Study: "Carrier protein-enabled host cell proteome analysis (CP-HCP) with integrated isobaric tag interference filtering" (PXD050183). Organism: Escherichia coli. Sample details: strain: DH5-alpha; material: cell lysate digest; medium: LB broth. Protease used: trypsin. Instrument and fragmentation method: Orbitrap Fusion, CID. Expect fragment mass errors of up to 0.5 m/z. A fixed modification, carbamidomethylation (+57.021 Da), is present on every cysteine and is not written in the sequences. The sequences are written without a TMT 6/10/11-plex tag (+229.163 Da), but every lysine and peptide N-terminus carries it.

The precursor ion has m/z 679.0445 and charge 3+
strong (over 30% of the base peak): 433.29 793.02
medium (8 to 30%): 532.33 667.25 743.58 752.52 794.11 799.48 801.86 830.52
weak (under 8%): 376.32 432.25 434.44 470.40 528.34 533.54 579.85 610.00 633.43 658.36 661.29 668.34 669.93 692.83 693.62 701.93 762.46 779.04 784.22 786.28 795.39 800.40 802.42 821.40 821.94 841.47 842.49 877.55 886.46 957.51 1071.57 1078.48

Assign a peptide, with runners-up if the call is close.
AQVGTISANSDETVGK
Conf.: 99%

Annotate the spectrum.
376.32,y1
433.29,y2
434.44,y2 iso1
470.40,b8-H2O++
532.33,y3
579.85,b10++
633.43,y4
701.93,b12++
743.58,b13-H2O++
752.52,b13++
793.02,b14-H2O++
799.48,b6
800.40,b6 iso1
801.86,b14++
830.52,b15++
957.51,b8
1071.57,b9

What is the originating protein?
Chaperonin GroEL (groEL, P0A6F7), residues 145 to 160.